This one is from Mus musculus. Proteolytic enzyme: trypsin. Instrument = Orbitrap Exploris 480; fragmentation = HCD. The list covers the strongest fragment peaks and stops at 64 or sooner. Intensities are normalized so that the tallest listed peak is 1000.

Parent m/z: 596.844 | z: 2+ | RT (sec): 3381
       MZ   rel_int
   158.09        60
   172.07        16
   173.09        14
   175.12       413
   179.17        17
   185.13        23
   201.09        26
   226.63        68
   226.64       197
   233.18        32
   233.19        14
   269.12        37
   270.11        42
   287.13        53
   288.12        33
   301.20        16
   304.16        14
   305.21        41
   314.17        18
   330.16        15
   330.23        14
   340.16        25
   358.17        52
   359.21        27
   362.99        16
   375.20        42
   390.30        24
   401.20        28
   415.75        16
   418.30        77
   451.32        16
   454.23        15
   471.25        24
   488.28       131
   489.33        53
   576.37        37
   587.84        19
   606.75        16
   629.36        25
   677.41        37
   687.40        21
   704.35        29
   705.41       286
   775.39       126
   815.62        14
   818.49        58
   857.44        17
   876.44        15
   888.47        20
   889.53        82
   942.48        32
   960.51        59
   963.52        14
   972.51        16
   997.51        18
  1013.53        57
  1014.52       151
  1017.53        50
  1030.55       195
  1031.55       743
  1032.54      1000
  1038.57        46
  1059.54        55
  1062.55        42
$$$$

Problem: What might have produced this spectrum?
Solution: [+304.2071]-LASEIAER (99%)

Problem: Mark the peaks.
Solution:
y1 +R 175.12
y2 +E 304.16
y3 +A 375.20
y4 +I 488.28
y6 +SE 704.35
y7 +A 775.39
b1 +[+304.2071]-L 418.30
b2 +A 489.33
b3 +S 576.37
b4 +E 705.41
b5 +I 818.49
b6 +A 889.53
y1-NH3 158.09
y2-NH3 287.13
y3-NH3 358.17
y4-NH3 471.25
b4-H2O 687.40
a1 390.30
a4 677.41
parent-H2O 2+ 587.84
int. ASE-H2O 270.11
int. ASE 288.12
int. EIA 314.17
int. SEI 330.16
int. ASEI 401.20
tag ion 305.21

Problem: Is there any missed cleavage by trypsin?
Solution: No site was missed.

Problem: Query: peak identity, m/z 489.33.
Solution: What appears at m/z 489.33 is b2, namely the first 2 residues (LA), charge 1+.

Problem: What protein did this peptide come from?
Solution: Laminin subunit beta-2 (Lamb2, Q61292), residues 1556 to 1563.